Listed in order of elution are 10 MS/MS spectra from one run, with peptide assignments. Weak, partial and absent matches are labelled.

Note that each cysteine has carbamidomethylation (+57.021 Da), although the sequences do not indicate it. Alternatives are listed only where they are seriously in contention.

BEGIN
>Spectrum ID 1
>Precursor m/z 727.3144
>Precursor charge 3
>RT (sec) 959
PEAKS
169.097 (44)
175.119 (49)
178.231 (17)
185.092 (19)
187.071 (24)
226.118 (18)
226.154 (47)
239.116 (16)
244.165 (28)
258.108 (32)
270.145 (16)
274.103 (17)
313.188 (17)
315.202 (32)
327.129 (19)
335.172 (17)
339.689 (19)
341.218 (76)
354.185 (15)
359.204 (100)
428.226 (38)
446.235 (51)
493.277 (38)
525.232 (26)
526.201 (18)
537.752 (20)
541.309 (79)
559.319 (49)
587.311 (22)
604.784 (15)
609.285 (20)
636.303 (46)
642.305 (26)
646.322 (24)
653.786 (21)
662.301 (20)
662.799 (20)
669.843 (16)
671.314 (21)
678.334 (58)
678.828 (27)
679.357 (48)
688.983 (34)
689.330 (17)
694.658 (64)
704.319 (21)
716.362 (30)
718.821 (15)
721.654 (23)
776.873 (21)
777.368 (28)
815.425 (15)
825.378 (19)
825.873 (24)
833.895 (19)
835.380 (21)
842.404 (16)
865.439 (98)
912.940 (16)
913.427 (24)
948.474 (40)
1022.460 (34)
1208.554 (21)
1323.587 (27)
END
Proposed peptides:
  AGESANTKDSVDDNHLS(ph)PSR (strong)
Matched intensity: 33% | Bond coverage: 4 of 19
Peak labels: 175.119 [y1], 258.108 [b3], 274.103 [GES internal], 327.129 [b4-H2O], 339.689 [y6-H3PO4 2+], 359.204 [y3], 428.226 [y4-H3PO4], 526.201 [y4], 541.309 [y5-H3PO4], 604.784 [y11-H3PO4 2+], 662.301 [y12-H3PO4 2+], 662.799 [y12-H3PO4 2+ iso1], 694.658 [precursor-H3PO4 3+], 776.873 [y14-H3PO4 2+], 777.368 [y14-H3PO4 2+ iso1], 833.895 [y15-H3PO4 2+], 1022.460 [y9-H3PO4], 1208.554 [y11-H3PO4], 1323.587 [y12-H3PO4]

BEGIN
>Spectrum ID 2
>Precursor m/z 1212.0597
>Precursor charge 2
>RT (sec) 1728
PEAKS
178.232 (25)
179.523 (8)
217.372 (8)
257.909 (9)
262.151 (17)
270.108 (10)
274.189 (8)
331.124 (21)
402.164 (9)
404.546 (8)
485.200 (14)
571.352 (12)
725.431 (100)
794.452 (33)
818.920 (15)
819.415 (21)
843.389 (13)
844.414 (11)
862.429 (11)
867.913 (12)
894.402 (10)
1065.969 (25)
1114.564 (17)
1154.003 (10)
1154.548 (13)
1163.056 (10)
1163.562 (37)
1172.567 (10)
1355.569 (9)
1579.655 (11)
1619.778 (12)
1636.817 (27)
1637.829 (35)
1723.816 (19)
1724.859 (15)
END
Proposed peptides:
  SQDATVSPGSEQSEKS(ph)PGPIVSR (strong)
Matched intensity: 56% | Bond coverage: 7 of 22
Peak labels: 262.151 [y2], 331.124 [b3], 402.164 [b4], 485.200 [b5-H2O], 571.352 [y5], 725.431 [y7], 794.452 [y8-H3PO4], 818.920 [y16-H3PO4 2+], 819.415 [y16-H3PO4 2+ iso1], 843.389 [b9], 862.429 [y17-H3PO4 2+], 867.913 [y16 2+], 1163.056 [precursor-H3PO4 2+], 1636.817 [y16-H3PO4], 1637.829 [y16-H3PO4 iso1]

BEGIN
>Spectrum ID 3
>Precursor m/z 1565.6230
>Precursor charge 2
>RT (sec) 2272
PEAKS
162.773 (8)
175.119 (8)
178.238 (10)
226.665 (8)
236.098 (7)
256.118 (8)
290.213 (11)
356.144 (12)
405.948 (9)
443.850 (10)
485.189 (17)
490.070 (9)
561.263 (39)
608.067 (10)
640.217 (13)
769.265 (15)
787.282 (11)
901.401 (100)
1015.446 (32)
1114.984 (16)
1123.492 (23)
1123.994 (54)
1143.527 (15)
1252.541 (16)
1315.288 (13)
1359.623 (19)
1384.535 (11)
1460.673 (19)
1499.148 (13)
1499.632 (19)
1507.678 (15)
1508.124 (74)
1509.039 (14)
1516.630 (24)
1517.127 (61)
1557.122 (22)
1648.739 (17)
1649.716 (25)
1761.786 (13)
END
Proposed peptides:
  ESES(ph)DQEPEEEIGMTSEKNPQDEQER (weak)
  ES(ph)ESDQEPEEEIGMTSEKNPQDEQER (weak)
Too few site-determining ions to place the modification firmly.
Peak labels for the leading candidate: 175.119 [y1], 356.144 [EPE internal], 485.189 [EPEE internal], 561.263 [y4], 787.282 [b7-H3PO4], 901.401 [y7], 1015.446 [y8], 1114.984 [y19-NH3 2+], 1123.492 [y19 2+], 1123.994 [y19 2+ iso1], 1143.527 [y9], 1359.623 [y11], 1384.535 [b12-H3PO4], 1460.673 [y12], 1516.630 [precursor-H3PO4 2+], 1517.127 [precursor-H3PO4 2+ iso1], 1557.122 [precursor-NH3 2+], 1648.739 [y14], 1761.786 [y15]

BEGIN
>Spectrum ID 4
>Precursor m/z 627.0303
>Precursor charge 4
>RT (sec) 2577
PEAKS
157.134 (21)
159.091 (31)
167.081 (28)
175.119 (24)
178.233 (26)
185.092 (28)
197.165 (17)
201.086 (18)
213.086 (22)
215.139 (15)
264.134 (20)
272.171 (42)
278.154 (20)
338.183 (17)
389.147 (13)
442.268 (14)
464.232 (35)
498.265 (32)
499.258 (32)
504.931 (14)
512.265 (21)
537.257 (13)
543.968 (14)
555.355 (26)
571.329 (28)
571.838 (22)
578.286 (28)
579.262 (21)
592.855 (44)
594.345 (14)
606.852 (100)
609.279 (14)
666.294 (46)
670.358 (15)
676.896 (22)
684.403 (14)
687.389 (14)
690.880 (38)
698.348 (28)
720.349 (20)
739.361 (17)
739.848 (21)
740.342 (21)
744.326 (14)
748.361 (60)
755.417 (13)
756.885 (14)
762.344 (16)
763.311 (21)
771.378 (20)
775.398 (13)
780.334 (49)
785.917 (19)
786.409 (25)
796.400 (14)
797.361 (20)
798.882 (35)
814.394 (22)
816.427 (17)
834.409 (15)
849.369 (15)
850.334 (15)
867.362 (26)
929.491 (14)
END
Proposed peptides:
  KIAELEEERS(ph)QGSTSNSDWMK (weak)
  KIAELEEERSQGS(ph)TSNSDWMK (weak)
Too few site-determining ions to place the modification firmly.
Peak labels for the leading candidate: 159.091 [immonium W], 278.154 [y2], 389.147 [SDW internal], 442.268 [b4], 464.232 [y3], 555.355 [b5], 579.262 [y4], 666.294 [y5], 684.403 [b6], 720.349 [b13-H3PO4 2+], 763.311 [y6-NH3], 780.334 [y6], 796.400 [b7-NH3], 814.394 [b15-H3PO4 2+], 849.369 [y7-H2O], 850.334 [y7-NH3], 867.362 [y7]

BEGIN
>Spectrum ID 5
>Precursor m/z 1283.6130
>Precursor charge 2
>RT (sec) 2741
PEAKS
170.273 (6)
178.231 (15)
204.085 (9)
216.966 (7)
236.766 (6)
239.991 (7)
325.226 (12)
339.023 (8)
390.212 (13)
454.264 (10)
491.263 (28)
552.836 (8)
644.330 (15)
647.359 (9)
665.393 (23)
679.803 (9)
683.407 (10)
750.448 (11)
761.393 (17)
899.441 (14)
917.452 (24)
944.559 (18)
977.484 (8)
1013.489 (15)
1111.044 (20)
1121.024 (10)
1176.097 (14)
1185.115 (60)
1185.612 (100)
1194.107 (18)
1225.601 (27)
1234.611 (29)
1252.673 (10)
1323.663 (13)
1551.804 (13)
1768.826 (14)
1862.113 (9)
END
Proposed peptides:
  KTPVKEPNSENVDISS(ph)GGGVTGWK (moderate)
  KTPVKEPNSENVDIS(ph)SGGGVTGWK (very weak)
Too few site-determining ions to place the modification firmly.
Peak labels for the leading candidate: 325.226 [PVK internal], 390.212 [y3], 454.264 [PVKE internal], 491.263 [y4], 647.359 [y6], 665.393 [b6-H2O], 683.407 [b6], 761.393 [y8], 917.452 [y10-H3PO4], 1234.611 [precursor-H3PO4 2+], 1551.804 [b14]

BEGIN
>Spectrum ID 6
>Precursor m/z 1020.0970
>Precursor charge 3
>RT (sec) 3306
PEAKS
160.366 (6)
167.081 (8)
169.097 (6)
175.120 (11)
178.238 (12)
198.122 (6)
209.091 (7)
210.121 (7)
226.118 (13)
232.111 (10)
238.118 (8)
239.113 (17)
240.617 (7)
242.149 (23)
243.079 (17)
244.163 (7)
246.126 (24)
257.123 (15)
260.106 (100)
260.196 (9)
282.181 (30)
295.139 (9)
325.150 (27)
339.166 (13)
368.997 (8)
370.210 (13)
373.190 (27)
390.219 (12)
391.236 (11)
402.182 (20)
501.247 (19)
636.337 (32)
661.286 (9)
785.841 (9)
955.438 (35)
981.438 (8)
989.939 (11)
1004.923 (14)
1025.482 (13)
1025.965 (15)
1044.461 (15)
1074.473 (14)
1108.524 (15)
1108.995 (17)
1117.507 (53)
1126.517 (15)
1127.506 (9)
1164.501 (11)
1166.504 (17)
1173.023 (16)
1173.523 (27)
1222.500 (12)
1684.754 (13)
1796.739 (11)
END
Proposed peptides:
  VCLQQPSAS(ph)PQGGSSFES(ph)RGSDTGSMLK (very weak)
  VCLQQPSAS(ph)PQGGSSFESRGS(ph)DTGSMLK (very weak)
  VCLQQPSAS(ph)PQGGSS(ph)FESRGSDTGSMLK (very weak)
  VCLQQPSAS(ph)PQGGS(ph)SFESRGSDTGSMLK (very weak)
Too few site-determining ions to place the modification firmly.
Peak labels for the leading candidate: 232.111 [a2], 260.106 [b2], 260.196 [y2], 370.210 [LQQ internal], 373.190 [b3], 391.236 [y3], 402.182 [CLQ internal], 501.247 [b4], 636.337 [y6], 955.438 [y19-H3PO4 2+], 1166.504 [y23-H3PO4 2+], 1684.754 [y17-H3PO4]

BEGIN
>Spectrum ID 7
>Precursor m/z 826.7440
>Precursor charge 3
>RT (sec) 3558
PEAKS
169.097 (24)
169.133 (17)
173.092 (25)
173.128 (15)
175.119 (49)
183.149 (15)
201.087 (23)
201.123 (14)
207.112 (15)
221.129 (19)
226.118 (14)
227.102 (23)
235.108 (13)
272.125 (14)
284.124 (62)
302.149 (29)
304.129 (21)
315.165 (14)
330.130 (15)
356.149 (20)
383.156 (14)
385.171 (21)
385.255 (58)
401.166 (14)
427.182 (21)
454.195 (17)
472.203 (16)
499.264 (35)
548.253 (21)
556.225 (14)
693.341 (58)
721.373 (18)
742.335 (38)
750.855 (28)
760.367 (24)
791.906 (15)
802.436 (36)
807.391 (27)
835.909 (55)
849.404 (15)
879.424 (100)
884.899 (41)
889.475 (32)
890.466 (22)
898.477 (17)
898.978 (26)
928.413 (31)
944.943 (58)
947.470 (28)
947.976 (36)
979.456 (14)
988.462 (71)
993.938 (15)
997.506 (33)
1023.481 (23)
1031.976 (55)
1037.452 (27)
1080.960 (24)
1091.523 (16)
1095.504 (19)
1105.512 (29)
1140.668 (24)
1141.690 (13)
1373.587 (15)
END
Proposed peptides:
  ISPADTPVSESSS(ph)PLKSEVLAQR (weak)
  ISPADTPVSESS(ph)SPLKSEVLAQR (very weak)
  ISPADTPVSES(ph)SSPLKSEVLAQR (very weak)
  ISPADTPVS(ph)ESSSPLKSEVLAQR (very weak)
Too few site-determining ions to place the modification firmly.
Peak labels for the leading candidate: 173.128 [a2], 175.119 [y1], 201.123 [b2], 802.436 [y7], 849.404 [y15 2+], 898.477 [y17-H3PO4 2+], 898.978 [y17-H3PO4 2+ iso1], 947.470 [y17 2+], 947.976 [y17 2+ iso1], 979.456 [b10-H2O], 1140.668 [y10]

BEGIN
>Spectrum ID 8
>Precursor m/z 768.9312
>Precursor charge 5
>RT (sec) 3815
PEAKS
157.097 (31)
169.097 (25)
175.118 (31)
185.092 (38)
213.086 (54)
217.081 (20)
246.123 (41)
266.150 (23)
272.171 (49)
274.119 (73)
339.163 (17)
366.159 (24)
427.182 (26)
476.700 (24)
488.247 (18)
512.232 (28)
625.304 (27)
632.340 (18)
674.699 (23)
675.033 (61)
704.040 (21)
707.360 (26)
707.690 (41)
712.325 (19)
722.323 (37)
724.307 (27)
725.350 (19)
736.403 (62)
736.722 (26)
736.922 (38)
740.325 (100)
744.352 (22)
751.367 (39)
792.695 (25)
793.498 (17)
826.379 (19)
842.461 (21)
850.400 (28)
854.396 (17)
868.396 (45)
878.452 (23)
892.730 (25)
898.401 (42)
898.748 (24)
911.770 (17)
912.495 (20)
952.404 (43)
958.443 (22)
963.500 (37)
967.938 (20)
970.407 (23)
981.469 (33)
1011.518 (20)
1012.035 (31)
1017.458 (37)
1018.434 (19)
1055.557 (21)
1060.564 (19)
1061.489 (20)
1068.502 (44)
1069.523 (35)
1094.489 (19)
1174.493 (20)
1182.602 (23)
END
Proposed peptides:
  MPHSAS(ph)FPDVDTTSNYHAQDYGSALSLQDHESPR (weak)
  MPHS(ph)ASFPDVDTTSNYHAQDYGSALSLQDHESPR (very weak)
  MPHSASFPDVDTTSNYHAQDY(ph)GSALSLQDHESPR (very weak)
Too few site-determining ions to place the modification firmly.
Peak labels for the leading candidate: 175.118 [y1], 272.171 [y2], 366.159 [b3], 427.182 [PDVD internal], 476.700 [b9-H3PO4 2+], 488.247 [y4], 625.304 [y5], 722.323 [y6-H2O], 740.325 [y6], 868.396 [y7], 952.404 [b9-H3PO4], 981.469 [y8], 1068.502 [y9]

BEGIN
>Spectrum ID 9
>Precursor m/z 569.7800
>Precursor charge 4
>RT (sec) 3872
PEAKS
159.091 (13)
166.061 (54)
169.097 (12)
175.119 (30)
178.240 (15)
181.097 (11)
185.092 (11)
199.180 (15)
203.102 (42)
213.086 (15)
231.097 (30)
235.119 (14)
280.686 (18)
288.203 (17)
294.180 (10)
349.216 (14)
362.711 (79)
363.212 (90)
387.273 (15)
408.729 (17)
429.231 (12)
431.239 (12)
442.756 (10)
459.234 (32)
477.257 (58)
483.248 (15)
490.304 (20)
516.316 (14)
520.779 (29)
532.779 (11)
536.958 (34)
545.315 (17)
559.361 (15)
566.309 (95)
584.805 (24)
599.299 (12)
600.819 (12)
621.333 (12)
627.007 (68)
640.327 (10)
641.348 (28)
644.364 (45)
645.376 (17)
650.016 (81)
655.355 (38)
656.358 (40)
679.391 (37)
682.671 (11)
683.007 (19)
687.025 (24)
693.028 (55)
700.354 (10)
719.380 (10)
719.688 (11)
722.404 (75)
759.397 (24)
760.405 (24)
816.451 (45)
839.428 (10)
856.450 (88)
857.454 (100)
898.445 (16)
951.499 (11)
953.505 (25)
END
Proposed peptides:
  TES(ph)PRTSGVLSQHHLPFFR (weak)
  TESPRTS(ph)GVLSQHHLPFFR (very weak)
  TESPRT(ph)SGVLSQHHLPFFR (very weak)
Too few site-determining ions to place the modification firmly.
Peak labels for the leading candidate: 175.119 [y1], 203.102 [a2], 213.086 [b2-H2O], 231.097 [b2], 408.729 [y6 2+], 477.257 [y7 2+], 532.779 [y8-NH3 2+], 566.309 [y4], 584.805 [y9 2+], 627.007 [y16 3+], 641.348 [y10 2+], 679.391 [y5], 682.671 [y17 3+], 683.007 [y17 3+ iso1], 719.380 [y12 2+], 816.451 [y6], 953.505 [y7]

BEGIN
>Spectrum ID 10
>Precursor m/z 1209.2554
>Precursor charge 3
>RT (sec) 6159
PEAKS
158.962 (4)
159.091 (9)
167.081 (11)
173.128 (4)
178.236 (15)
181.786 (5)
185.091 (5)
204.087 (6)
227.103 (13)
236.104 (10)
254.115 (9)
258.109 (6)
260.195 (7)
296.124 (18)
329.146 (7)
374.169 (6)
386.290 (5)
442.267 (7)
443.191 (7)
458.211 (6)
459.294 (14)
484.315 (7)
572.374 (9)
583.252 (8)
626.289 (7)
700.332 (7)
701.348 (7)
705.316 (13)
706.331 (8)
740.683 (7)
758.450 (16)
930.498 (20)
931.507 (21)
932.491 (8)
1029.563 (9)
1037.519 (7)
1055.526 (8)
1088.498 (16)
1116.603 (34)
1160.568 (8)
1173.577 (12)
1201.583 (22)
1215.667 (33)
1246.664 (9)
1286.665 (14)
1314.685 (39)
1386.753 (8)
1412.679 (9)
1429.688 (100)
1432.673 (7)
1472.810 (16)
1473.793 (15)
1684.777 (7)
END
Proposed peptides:
  TGSESSRPNTALLDPSS(ph)PEFSAVVSVGDWLQAIK (moderate)
  TGSESSRPNTALLDPS(ph)SPEFSAVVSVGDWLQAIK (very weak)
Too few site-determining ions to place the modification firmly.
Peak labels for the leading candidate: 159.091 [immonium W], 167.081 [PS-H2O internal], 185.091 [PS internal], 227.103 [PE internal], 260.195 [y2], 374.169 [PEF internal], 442.267 [y4-NH3], 459.294 [y4], 572.374 [y5], 705.316 [b7], 706.331 [b14-H2O 2+], 758.450 [y6], 930.498 [y8], 931.507 [y8 iso1], 1029.563 [y9], 1088.498 [b11], 1116.603 [y10], 1173.577 [a12], 1201.583 [b12], 1215.667 [y11], 1286.665 [a13], 1314.685 [b13], 1412.679 [y26 2+], 1429.688 [b14], 1472.810 [y14]

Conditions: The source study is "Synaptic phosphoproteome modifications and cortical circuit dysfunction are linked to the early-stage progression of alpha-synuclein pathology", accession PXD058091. In terms of species, the sample is from Mus musculus. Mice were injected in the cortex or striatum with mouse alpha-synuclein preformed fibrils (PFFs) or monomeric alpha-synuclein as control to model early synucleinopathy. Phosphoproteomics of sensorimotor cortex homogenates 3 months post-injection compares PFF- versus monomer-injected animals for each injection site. Recorded for this sample: strain: C57; material: sensorimotor cortex homogenate; treatment: alpha-synuclein preformed fibrils; time: 3 months post-injection; extract: phosphopeptide enrichment (PolyMAC). Digestion protease: trypsin. Acquisition: HCD on Orbitrap Fusion Lumos.